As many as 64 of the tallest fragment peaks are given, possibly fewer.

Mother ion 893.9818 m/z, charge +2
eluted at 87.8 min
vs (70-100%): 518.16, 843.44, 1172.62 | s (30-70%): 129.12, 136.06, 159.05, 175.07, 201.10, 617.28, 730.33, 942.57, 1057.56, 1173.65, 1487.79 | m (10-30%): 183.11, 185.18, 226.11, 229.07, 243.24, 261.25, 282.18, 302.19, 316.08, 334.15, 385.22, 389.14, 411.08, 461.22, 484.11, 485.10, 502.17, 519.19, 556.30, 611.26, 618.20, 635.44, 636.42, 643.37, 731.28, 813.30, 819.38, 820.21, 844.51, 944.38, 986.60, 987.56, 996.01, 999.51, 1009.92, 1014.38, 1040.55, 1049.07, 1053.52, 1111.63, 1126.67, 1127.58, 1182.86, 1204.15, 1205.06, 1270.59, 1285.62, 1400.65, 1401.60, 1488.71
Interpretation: LSVSDIDDVILVGGQTR
Assignment confidence: 0.99
Theoretical neutral mass: 1785.9472 Da; Precursor mass error: +1.0 ppm; Matched intensity: 58%; Backbone bonds with an ion: 12 of 16; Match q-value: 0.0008; Cleavage: one end was not made by the enzyme; Order not shown by the fragments: L1-S2, G14-T16
Identified fragments: 175.07 = y1, 461.22 = y4, 518.16 = y5, 617.28 = y6, 843.44 = y8, 942.57 = y9, 1057.56 = y10, 1172.62 = y11, 1285.62 = y12, 643.37 = y12 2+, 1400.65 = y13, 1487.79 = y14, 201.10 = b2, 502.17 = b5, 944.38 = b9, 1040.55 = y10-NH3, 183.11 = b2-H2O, 282.18 = b3-H2O, 484.11 = b5-H2O, 730.33 = b7 or y7, 519.19 = y5 isotope, 618.20 = y6 isotope, 844.51 = y8 isotope, 1173.65 = y11 isotope, 1401.60 = y13 isotope, 1488.71 = y14 isotope

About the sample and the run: The protein sample was treated with trypsin for digestion. Instrument: Orbitrap Fusion (fragmentation by HCD). Expect fragment mass errors of up to 0.5 m/z.